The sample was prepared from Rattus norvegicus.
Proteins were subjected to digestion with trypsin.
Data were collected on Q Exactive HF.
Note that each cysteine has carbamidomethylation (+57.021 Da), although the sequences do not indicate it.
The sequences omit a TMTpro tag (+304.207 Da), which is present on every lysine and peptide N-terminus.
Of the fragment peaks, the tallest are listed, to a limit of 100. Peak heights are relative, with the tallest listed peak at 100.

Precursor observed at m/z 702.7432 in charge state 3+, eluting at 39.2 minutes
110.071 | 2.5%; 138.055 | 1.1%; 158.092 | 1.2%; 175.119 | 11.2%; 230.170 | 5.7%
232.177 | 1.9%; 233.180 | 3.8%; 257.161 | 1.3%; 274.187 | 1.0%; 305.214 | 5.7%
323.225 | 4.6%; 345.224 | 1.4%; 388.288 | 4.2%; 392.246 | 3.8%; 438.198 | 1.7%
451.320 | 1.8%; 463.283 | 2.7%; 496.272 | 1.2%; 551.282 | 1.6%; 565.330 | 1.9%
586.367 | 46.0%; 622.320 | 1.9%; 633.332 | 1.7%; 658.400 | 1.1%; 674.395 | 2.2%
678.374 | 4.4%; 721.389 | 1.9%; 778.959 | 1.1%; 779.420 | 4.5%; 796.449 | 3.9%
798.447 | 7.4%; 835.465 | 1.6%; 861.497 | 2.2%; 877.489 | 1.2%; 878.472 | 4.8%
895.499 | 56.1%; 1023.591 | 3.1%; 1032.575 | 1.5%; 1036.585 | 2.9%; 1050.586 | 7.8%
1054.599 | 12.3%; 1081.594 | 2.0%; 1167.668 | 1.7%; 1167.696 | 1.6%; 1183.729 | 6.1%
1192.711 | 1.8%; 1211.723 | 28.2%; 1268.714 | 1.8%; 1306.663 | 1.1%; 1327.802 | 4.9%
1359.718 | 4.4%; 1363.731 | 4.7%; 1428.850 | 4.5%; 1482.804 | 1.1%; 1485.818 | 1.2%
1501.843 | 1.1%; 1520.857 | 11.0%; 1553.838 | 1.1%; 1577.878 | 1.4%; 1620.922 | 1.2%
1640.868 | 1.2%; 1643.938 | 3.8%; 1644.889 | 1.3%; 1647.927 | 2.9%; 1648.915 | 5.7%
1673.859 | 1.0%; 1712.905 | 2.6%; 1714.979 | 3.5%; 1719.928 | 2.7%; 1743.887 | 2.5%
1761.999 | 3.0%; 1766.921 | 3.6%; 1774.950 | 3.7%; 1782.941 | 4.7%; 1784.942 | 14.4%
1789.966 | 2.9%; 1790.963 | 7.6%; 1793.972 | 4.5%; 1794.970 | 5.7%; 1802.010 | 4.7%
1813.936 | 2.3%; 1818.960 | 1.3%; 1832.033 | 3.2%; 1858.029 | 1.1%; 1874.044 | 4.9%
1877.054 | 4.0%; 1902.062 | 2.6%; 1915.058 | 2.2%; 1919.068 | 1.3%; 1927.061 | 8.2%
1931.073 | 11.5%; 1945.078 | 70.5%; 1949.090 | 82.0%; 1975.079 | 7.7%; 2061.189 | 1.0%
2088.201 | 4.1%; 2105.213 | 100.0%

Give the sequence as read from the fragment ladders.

The precursor sits at m/z 702.7432 with charge 3+, so the neutral mass is 2105.208 Da.

For the y series, read from the C-terminus and start from water plus a proton (19.018):
y1 175.119: +156.101 = R
y2 274.187: +99.068 = V
y3 345.224: +71.037 = A
y ion 586.367: +241.143 = a gap (could be L/I + Q, in either order)
y ion 798.447: +212.080 = a gap (could be D + P, in either order)
y ion 895.499: +97.052 = P
y ion 1327.802: +432.303 = K(+304.21)
y ion 1428.850: +101.048 = T
y ion 1643.938: +215.088 = a gap (could be N + T, or Q + S, in either order)
y ion 1714.979: +71.041 = A
Subtracting the last y ion from MH+: 391.24 = S with the terminal +304.21

The b series goes from the N-terminus, and its starting value is a proton (1.007):
b1 392.246: +391.239 = S with the terminal +304.21
b2 463.283: +71.037 = A
b4 678.374: +215.091 = a gap (could be N + T, or Q + S, in either order)
b5 779.420: +101.046 = T
b6 1211.723: +432.303 = K(+304.21)
b ion 1520.857: +309.134 = a gap, left open
b ion 1577.878: +57.021 = G
b ion 1648.915: +71.037 = A
b ion 1761.999: +113.084 = L/I
From the last b ion up to MH+ less water: 326.21 = a gap, left open

So far the sequence reads SA<215.091>TKP<212.080>GALAVR, with masses in place of the unread parts. Any L could be I.

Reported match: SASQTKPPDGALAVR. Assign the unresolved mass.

- SQ: calculated 215.091, observed 215.091
- PD: calculated 212.080, observed 212.080
The peptide's calculated mass is 2105.209 Da.

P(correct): 99%
Ions assigned: y(1)-NH3 (158.092); y(1) (175.119); y(2)-NH3 (257.161); y(2) (274.187); intact tag (305.214); y(3) (345.224); b(1) (392.246); int PPDGA (438.198); b(2) (463.283); int PPDGAL (551.282); y(6) (586.367); b(4) (678.374); y(12)++ (778.959); b(5) (779.420); y(8) (798.447); y(9)-H2O (877.489); y(9)-NH3 (878.472); y(9) (895.499); a(6) (1183.729); b(6) (1211.723); y(10) (1327.802); y(11) (1428.850); b(9) (1520.857); b(10) (1577.878); a(11) (1620.922); y(13) (1643.938); b(11) (1648.915); y(14) (1714.979); b(12) (1761.999)